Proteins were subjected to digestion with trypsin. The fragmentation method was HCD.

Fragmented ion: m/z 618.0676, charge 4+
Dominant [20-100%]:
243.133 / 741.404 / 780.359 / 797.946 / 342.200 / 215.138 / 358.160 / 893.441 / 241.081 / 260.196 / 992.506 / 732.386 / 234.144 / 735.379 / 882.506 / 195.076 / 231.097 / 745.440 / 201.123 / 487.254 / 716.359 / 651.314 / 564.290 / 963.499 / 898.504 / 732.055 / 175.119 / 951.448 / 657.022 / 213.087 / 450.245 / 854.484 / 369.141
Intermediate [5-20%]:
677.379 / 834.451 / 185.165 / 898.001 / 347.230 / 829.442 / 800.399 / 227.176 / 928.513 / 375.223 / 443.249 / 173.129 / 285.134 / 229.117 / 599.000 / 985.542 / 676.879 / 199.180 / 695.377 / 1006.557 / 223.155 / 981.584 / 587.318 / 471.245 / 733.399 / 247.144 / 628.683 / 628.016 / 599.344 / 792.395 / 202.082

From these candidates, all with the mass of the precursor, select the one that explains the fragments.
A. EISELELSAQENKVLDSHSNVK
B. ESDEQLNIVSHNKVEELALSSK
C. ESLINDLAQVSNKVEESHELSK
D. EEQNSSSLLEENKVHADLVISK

Option D. Count the b and y ions that match: 1 for A, 1 for B, 3 for C and 13 for D.

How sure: very high, 99%
Annotation: 215.14: y4-NH3++, 231.10: a2, 234.14: y2, 241.08: b2-H2O, 347.23: y3, 369.14: b3-H2O, 443.25: internal SLLE, 599.00: y16+++, 628.02: y17+++, 657.02: y18+++, 676.88: y12++, 732.39: y13-H2O++, 741.40: y13++, 745.44: y7, 797.95: y14++, 854.48: y15++, 882.51: y8, 898.00: y16++, 898.50: y16++ 13C, 981.58: y9